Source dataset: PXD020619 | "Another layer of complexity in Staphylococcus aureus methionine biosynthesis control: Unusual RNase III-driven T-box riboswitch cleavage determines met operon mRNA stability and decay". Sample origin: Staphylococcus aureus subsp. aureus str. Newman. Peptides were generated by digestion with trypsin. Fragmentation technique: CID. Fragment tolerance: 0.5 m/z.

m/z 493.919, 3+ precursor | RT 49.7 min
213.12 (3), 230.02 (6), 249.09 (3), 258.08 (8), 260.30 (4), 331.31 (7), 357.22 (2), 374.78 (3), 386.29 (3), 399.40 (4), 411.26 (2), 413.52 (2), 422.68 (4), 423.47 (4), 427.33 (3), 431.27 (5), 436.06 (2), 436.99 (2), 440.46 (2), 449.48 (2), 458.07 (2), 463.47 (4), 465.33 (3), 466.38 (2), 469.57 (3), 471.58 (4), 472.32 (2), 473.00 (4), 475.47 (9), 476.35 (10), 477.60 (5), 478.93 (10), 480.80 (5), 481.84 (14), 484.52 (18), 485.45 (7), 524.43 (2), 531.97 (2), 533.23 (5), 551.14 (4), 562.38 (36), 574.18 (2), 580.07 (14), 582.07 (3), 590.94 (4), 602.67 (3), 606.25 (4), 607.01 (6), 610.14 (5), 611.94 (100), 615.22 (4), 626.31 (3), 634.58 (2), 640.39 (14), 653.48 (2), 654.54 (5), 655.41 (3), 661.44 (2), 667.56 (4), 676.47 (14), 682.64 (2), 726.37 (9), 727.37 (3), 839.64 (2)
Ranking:
#1 [Carbamidomethyl]-AEVYVLSKDEGGR (prob. 0.75)
Annotation: 258.08 = b2; 357.22 = b3; 533.23 = y5; 562.38 = y10 2+; 611.94 = y11 2+; 661.44 = y6; 676.47 = y12 2+